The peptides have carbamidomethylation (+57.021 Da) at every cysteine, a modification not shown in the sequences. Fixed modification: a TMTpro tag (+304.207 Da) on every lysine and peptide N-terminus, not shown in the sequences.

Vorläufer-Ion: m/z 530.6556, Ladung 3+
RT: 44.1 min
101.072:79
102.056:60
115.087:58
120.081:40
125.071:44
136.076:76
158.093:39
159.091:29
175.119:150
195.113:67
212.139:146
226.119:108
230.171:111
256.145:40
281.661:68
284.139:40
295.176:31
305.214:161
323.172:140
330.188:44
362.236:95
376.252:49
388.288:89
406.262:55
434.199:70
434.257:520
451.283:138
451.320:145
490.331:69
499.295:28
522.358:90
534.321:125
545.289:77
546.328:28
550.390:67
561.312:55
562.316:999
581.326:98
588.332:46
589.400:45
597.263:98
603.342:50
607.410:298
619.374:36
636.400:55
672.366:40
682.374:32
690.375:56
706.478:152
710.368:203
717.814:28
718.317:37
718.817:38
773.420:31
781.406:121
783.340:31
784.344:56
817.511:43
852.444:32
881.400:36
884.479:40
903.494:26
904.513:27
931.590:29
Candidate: EQPPNVIGK, 0.85 or EQPPNIVGK, 0.10
Monoisotopic mass: 1588.9434 Da | Mass error: +1.0 ppm | Bond coverage: 4 of 8 | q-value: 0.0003
Ion assignments for the first candidate:
mz,ion
451.320,y1
931.590,y6
434.257,b1
562.316,b2
490.331,y2-H2O
817.511,y5-NH3
545.289,b2-NH3
852.444,b5-H2O
406.262,a1
534.321,a2
323.172,int. QPP
101.072,imm. Q
102.056,imm. E
305.214,cleaved tag

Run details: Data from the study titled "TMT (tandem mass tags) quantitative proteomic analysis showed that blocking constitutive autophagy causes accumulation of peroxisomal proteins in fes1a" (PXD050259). Derived from Arabidopsis thaliana. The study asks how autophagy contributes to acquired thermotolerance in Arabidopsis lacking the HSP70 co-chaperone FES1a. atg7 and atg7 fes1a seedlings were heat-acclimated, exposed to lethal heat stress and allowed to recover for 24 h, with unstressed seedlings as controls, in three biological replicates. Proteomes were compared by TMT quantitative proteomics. Peptides were generated by digestion with trypsin. Instrument: Q Exactive HF, HCD.